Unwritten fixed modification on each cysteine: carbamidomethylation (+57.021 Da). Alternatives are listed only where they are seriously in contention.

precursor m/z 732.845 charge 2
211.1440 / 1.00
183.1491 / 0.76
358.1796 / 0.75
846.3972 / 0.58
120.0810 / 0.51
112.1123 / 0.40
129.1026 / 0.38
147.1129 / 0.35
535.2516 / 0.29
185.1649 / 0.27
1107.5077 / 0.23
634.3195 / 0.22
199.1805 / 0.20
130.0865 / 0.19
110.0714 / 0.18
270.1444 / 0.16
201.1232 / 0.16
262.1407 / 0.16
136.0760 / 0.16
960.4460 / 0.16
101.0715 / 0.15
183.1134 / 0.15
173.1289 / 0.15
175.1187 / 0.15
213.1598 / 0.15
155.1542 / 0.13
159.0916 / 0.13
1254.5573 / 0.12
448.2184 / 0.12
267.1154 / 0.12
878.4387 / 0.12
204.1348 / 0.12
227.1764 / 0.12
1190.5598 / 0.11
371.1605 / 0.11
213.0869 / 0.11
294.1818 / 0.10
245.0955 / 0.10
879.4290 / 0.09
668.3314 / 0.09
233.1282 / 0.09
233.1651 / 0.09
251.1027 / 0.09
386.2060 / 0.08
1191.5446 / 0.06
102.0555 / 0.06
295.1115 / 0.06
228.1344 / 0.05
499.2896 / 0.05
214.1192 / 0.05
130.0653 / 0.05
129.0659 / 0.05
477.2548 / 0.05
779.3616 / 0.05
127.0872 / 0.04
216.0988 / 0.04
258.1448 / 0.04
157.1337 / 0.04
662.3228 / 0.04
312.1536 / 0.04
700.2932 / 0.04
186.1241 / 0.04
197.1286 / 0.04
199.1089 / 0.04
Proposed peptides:
* (+26)-LAM(ox)FNPDVSWDK (90%)
PTMs: an acetaldehyde adduct on the N-terminus and oxidation on M3; Backbone bonds with an ion: 9 of 11; Precursor neutral mass: 1463.675 Da
Interpreted peaks: a1 = 112.11; immonium F = 120.08; y1-H2O = 129.10; y1-NH3 = 130.09; y1 = 147.11; immonium W = 159.09; a2 = 183.15; b2 = 211.14; internal-PD = 213.09; y2 = 262.14; internal-M(ox)F-CO = 267.12; b3-CH4SO = 294.18; internal-M(ox)F = 295.11; internal-PDV = 312.15; b3 = 358.18; y3 = 448.22; y4 = 535.25; y5 = 634.32; internal-PDVSWD = 700.29; y7 = 846.40; y8 = 960.45; y9 = 1107.51; y10 = 1254.56

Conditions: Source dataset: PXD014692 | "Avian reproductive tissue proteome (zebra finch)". Origin (species): Taeniopygia guttata. The study characterises the germline-restricted chromosome (GRC) of the zebra finch and tests whether GRC-linked gene paralogs are translated. Testes from seven males and ovaries from two females were analysed by gel-fractionated shotgun proteomics, searching for peptides specific to GRC-linked versus autosomal paralogs. The sample: run type: fraction series; extract: RIPA buffer protein extract, SDS-PAGE in-gel tryptic digest. Proteolysis was carried out with trypsin. Note that the data were acquired on Q Exactive with HCD fragmentation.